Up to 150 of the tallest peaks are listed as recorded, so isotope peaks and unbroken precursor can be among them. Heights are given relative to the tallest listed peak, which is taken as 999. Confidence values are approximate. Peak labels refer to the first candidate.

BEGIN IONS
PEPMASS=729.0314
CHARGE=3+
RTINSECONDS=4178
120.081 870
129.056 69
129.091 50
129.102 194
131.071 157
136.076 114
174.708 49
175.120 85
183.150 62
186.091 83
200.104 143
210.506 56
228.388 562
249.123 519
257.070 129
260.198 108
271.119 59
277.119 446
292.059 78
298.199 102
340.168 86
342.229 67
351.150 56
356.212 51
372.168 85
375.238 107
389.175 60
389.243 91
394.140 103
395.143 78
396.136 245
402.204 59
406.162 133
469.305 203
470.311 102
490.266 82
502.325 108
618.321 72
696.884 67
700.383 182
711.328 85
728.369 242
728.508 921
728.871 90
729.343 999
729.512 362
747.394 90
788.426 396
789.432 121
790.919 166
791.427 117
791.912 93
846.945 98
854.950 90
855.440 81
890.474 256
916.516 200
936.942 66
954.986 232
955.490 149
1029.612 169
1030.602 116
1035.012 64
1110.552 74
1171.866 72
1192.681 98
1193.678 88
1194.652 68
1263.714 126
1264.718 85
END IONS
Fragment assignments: 120.081 (imm F), 249.123 (a2), 277.119 (b2), 788.426 (y7), 890.474 (y16++), 954.986 (y17++), 916.516 (y8), 1029.612 (y9), 790.919 (y14++), 955.490 (y17++ M+1), 200.104 (AQ internal), 406.162 (b3), 1263.714 (y11), 789.432 (y7 M+1), 791.427 (y14++ M+1), 136.076 (imm Y), 375.238 (y3), 1192.681 (y10), 747.394 (y13++), 854.950 (y15++), 1193.678 (y10 M+1), 175.120 (y1), 1264.718 (y11 M+1), 490.266 (y4), 618.321 (y5), 696.884 (y12++)
Call: FEEAQSTEAYLKGLQDSIR 99%
PTMs: none | Elemental formula: C95H149N25O34 | Error: +1.1 ppm | Matched intensity: 43% | Cleavages seen: 15 of 18 | Cleavage: one end was not made by the enzyme | Residues whose order the peaks leave open: F1-E2, G13-L14, S17-I18

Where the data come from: The study covers Homo sapiens and Mus musculus. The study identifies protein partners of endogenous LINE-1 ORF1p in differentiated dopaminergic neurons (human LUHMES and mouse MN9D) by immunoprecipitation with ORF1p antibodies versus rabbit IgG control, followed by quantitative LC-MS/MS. Lysates of differentiated neurons immunoprecipitated with antibody-coupled magnetic beads (ORF1p or IgG), on-bead trypsin/LysC digestion, C18 StageTip cleanup; nanoLC C18 50 cm, Orbitrap Exploris 480, DDA (LUHMES) or DIA (MN9D). Sample details: material: differentiated dopaminergic neurons. Enzymatic digestion was performed using trypsin. The measurements used Orbitrap Exploris 480 as the mass spectrometer and HCD for fragmentation.